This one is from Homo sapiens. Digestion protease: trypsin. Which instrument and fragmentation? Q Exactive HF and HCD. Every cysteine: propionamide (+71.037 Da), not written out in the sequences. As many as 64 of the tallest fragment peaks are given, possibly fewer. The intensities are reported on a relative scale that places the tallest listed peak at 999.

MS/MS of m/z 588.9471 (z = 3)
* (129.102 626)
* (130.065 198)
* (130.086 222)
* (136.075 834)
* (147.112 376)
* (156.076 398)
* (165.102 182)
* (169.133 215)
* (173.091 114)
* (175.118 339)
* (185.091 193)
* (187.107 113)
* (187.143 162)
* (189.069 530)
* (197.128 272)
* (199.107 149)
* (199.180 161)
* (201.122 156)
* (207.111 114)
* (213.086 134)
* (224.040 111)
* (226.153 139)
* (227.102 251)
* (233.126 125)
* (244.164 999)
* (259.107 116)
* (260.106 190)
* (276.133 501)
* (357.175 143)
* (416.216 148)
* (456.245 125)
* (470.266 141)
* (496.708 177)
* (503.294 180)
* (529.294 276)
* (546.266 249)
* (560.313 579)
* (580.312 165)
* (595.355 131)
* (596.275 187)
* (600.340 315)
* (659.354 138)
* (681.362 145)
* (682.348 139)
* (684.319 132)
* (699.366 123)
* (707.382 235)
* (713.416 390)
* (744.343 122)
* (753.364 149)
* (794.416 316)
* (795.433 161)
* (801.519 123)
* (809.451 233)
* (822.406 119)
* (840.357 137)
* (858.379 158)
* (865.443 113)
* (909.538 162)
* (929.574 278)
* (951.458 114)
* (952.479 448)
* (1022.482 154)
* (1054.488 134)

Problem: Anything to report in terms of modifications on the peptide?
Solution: None to report.

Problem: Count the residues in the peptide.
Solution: 16 residues.

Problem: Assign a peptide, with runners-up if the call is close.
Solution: MGAPESGLAEYLFDKH
Conf.: confident, 99%
Other possibilities: -

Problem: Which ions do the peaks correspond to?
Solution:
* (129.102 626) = ?
* (130.065 198) = ?
* (130.086 222) = ?
* (136.075 834) = Imm-Y
* (147.112 376) = ?
* (156.076 398) = y1
* (165.102 182) = ?
* (169.133 215) = ?
* (173.091 114) = ?
* (175.118 339) = ?
* (185.091 193) = ?
* (187.107 113) = ?
* (187.143 162) = ?
* (189.069 530) = b2
* (197.128 272) = ?
* (199.107 149) = ?
* (199.180 161) = ?
* (201.122 156) = ?
* (207.111 114) = ?
* (213.086 134) = ?
* (224.040 111) = ?
* (226.153 139) = ?
* (227.102 251) = ?
* (233.126 125) = ?
* (244.164 999) = ?
* (259.107 116) = ?
* (260.106 190) = b3
* (276.133 501) = ?
* (357.175 143) = ?
* (416.216 148) = ?
* (456.245 125) = ?
* (470.266 141) = ?
* (496.708 177) = ?
* (503.294 180) = ?
* (529.294 276) = ?
* (546.266 249) = y4
* (560.313 579) = ?
* (580.312 165) = ?
* (595.355 131) = ?
* (596.275 187) = ?
* (600.340 315) = ?
* (659.354 138) = y5
* (681.362 145) = ?
* (682.348 139) = ?
* (684.319 132) = ?
* (699.366 123) = ?
* (707.382 235) = ?
* (713.416 390) = ?
* (744.343 122) = ?
* (753.364 149) = y13^2
* (794.416 316) = ?
* (795.433 161) = ?
* (801.519 123) = ?
* (809.451 233) = ?
* (822.406 119) = y6
* (840.357 137) = ?
* (858.379 158) = ?
* (865.443 113) = ?
* (909.538 162) = ?
* (929.574 278) = ?
* (951.458 114) = y7
* (952.479 448) = ?
* (1022.482 154) = y8
* (1054.488 134) = ?

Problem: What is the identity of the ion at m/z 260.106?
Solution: That's b3 at m/z 260.106, in other words the first 3 residues (MGA), charge 1+.